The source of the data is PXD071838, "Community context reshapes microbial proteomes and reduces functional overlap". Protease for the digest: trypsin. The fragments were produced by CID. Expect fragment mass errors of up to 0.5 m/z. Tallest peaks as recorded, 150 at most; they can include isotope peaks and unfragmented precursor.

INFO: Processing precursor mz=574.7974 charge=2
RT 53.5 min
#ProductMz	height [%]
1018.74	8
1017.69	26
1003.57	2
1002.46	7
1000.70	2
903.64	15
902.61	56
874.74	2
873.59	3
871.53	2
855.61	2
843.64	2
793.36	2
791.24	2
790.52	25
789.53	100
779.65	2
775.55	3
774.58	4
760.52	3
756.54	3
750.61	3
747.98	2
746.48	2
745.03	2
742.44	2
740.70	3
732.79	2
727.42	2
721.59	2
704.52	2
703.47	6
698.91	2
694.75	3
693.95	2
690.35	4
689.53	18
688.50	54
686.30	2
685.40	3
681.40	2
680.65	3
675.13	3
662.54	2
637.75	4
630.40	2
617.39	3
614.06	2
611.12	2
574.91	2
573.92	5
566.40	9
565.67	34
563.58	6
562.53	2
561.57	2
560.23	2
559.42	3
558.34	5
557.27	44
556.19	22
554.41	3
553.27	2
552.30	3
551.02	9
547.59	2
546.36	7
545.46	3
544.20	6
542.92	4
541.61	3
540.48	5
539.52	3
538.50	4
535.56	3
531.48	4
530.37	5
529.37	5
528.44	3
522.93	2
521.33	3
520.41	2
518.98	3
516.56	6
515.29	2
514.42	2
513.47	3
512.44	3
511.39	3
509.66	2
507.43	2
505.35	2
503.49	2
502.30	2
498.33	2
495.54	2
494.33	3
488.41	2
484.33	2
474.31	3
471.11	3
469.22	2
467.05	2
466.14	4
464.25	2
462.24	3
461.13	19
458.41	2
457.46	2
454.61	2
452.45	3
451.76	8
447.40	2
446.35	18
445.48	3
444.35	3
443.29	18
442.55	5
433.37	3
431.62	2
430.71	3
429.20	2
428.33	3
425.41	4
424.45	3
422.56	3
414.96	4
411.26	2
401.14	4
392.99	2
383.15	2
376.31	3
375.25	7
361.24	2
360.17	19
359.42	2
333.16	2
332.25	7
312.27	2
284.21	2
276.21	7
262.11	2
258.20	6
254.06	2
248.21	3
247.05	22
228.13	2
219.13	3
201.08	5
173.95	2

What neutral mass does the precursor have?
Evaluating 2 × (m/z − 1.00728) gives 1147.580 Da.

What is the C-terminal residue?
It is lysine (K).

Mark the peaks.
a2 = 219.13, b2 = 247.05, y2-H2O = 258.20, y2 = 276.21, a3 = 332.25, b3 = 360.17, b3 13C = 361.24, y3 = 375.25, y4-H2O = 428.33, b4-H2O = 443.29, b4-H2O 13C = 444.35, y4 = 446.35, y4 13C = 447.40, b4 = 461.13, b4 13C = 462.24, b5-H2O = 556.19, precursor-H2O^2 = 565.67, b6-H2O = 685.40, b6-H2O 13C = 686.30, y6 = 688.50, y6 13C = 689.53, b6 = 703.47, b6 13C = 704.52, y7 = 789.53, y7 13C = 790.52, b8 = 873.59, b8 13C = 874.74, y8 = 902.61, y8 13C = 903.64, b9 = 1002.46, b9 13C = 1003.57, y9 = 1017.69, y9 13C = 1018.74

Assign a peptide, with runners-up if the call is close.
MDITLEAVEK, 99%

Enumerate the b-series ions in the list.
b2, b3, b4, b6, b8 and b9.

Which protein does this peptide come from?
DUF4342 domain-containing protein (SAMN02745229_01907, A0A1M5Z292, Butyrivibrio fibrisolvens), residues 1 to 10.

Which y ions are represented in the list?
y2, y3, y4, y6, y7, y8 and y9.